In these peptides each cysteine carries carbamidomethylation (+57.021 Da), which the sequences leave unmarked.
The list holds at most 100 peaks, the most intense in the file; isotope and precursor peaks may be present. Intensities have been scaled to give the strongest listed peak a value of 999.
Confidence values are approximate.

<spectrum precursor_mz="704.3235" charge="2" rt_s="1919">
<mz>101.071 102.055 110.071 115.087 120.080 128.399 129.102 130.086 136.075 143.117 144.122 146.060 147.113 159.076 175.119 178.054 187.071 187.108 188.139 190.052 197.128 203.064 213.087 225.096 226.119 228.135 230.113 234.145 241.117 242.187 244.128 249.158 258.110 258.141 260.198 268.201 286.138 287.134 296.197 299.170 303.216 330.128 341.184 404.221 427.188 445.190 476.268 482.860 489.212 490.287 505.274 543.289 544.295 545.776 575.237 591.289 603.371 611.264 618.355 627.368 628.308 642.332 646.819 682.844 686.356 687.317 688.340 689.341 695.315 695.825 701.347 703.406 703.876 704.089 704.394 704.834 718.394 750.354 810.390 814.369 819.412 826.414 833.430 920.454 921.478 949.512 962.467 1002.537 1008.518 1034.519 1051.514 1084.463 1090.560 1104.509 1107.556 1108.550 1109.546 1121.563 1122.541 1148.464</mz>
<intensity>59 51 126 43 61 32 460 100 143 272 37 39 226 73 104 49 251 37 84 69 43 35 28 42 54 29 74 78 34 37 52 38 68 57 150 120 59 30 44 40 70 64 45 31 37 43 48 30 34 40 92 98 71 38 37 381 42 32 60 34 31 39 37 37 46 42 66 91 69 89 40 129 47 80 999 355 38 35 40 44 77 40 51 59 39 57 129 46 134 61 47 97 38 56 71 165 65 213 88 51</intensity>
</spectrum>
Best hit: DSDKEDDITELK
Probability correct: 0.99
Competing matches: none
PTMs: none
Molecular formula: C57H94N14O27
Precursor mass error: -6.3 ppm
Share of listed intensity explained: 20%
Cleavages seen: 10 of 11
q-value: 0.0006
Source protein: Rap1 GTPase-GDP dissociation stimulator 1 (RAP1GDS1, P52306)
Location: 279-290
Protein's organism: Homo sapiens
Observed mass: 1406.632 Da
Cleavage: one end was not made by the enzyme
Residues whose order the peaks leave open: T9-E10
Ions assigned: [(102.055, "imm(E)"), (129.102, "y1-H2O"), (130.086, "y1-NH3"), (147.113, "y1"), (203.064, "b2"), (242.187, "y2-H2O"), (260.198, "y2"), (490.287, "y4"), (545.776, "y9++"), (575.237, "b5"), (603.371, "y5"), (646.819, "y11++"), (695.315, "prec-H2O++"), (695.825, "prec-NH3++"), (718.394, "y6"), (833.430, "y7"), (962.467, "y8"), (1090.560, "y9"), (1148.464, "b10")]

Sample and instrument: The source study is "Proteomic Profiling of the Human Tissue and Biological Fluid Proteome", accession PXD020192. The sample was obtained from Homo sapiens. Sample details: material: medulla oblongata; clinical group: normal. Digestion protease: trypsin. Fragmentation was carried out by HCD, with Q Exactive HF as the instrument.